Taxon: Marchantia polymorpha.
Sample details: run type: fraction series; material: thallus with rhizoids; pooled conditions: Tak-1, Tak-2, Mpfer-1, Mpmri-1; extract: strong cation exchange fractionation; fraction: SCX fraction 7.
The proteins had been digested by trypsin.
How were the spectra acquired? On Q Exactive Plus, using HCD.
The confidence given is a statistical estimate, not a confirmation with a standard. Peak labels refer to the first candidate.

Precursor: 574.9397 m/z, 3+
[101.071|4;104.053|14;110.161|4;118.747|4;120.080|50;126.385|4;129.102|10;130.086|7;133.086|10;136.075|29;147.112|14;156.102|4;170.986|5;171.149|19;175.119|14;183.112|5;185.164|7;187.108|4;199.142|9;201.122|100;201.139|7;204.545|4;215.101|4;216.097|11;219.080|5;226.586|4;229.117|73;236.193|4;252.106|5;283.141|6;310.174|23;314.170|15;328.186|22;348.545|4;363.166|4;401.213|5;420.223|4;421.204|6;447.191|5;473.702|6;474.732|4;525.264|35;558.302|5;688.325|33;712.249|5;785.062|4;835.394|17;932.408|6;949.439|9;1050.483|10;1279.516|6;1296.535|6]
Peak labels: 147.11 = y1 +K; 310.17 = y2 +Y; 525.26 = y4 +SQ; 688.33 = y5 +Y; 835.39 = y6 +F; 949.44 = y7 +N; 1050.48 = y8 +T; 229.12 = b2 +DL; 328.19 = b3 +V; 129.10 = y1-18; 130.09 = y1-17; 420.22 = y3-18; 421.20 = y3-17; 932.41 = y7-17; 1279.52 = y10-17; 201.12 = a2; 171.15 = int VV-28; 187.11 = int VD-28; 199.14 = int VV; 215.10 = int VD; 216.10 = int TN; 314.17 = int VVD; 363.17 = int TNF; 447.19 = int VDMT; 101.07 = immonium Q; 104.05 = immonium M; 120.08 = immonium F; 136.08 = immonium Y
Rank 1: DLVVDMTNFYSQYK
Match confidence: very strong, 99%
Chemical formula: C78H115N17O25S
Precursor mass error: +0.1 ppm
Cleavages seen: 9 of 13
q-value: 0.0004
Protein match: Succinate dehydrogenase [ubiquinone] iron-sulfur subunit, mitochondrial (AXG93_2278s1690, A0A176WFR5)
Organism: Marchantia polymorpha
Observed mass: 1721.797 Da